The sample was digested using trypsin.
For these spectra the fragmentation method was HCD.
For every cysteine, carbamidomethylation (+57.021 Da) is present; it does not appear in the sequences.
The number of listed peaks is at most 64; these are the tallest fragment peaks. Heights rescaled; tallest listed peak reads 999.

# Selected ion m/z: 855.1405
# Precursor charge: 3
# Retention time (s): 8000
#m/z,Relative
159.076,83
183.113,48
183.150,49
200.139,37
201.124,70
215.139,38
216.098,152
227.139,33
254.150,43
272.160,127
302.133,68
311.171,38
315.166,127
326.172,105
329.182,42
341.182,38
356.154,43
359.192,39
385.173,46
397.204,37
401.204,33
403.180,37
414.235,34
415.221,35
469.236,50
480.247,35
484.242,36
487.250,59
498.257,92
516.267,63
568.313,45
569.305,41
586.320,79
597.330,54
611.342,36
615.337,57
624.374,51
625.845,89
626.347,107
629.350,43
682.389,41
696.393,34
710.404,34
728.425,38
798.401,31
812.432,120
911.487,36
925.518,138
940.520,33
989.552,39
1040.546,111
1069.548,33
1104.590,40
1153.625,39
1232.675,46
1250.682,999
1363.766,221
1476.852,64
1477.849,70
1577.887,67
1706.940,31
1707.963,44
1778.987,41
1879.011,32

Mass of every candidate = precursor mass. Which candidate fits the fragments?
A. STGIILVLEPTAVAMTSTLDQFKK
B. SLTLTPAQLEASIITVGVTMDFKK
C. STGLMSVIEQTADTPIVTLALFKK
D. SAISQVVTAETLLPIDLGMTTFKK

The answer is D. Matched fragment ions of the b and y series: 1 for A, 3 for B, 1 for C and 19 for D.

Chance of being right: 99%
Fragment ions: b2 at 159.076, int IS-H2O at 183.113, int IS at 201.124, int TL at 215.139, int SQ at 216.098, b3-H2O at 254.150, b3 at 272.160, int TAE at 302.133, int ISQ-H2O at 311.171, int SQV at 315.166, int PID at 326.172, int ISQ at 329.182, b4-H2O at 341.182, b4 at 359.192, int VTAE at 401.204, int TAET at 403.180, int SQVV at 414.235, int AETL at 415.221, b5-H2O at 469.236, b5 at 487.250, b6-H2O at 568.313, b6 at 586.320, y5 at 624.374, y11^2+ at 625.845, y11^2+ iso1 at 626.347, y12^2+ at 682.389, y7 at 812.432, y8 at 925.518, y18^2+ at 989.552, y9 at 1040.546, b11-H2O at 1069.548, y10 at 1153.625, y11-H2O at 1232.675, y11 at 1250.682, y12 at 1363.766, y13 at 1476.852, y13 iso1 at 1477.849, y14 at 1577.887, y15 at 1706.940, y17 at 1879.011